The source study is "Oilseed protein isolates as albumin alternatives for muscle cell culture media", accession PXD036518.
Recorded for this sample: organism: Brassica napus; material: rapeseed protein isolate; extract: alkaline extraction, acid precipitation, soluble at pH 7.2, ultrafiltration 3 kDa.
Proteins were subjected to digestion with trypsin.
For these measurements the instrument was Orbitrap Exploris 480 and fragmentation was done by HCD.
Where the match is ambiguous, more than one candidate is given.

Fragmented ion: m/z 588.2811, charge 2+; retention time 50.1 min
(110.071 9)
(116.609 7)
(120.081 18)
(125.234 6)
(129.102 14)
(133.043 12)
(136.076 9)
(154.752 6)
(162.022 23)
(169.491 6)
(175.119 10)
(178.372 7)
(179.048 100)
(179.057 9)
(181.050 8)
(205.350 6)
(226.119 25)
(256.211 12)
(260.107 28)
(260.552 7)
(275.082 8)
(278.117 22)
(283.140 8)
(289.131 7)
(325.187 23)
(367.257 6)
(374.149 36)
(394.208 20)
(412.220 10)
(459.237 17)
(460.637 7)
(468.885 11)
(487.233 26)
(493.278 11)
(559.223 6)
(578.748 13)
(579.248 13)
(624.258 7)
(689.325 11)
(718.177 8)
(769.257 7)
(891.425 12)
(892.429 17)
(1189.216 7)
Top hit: VC(+57.02)NIPQVSVC(+57.02) (0.99)
Modifications: carbamidomethylation on C2 and carbamidomethylation on C10 | Molecular formula: C48H82N14O16S2 | Monoisotopic mass: 1174.5475 Da | Precursor error: +0.2 ppm | Backbone bonds with an ion: 5 of 9 | Precursor neutral mass: 1174.548 Da
Marked peaks: imm(C(cam)) 133.043, y1 179.048, b2 260.107, y2 278.117, int(NIP) 325.187, b3 374.149, int(PQVS) 412.220, a4 459.237, b4 487.233, y6 689.325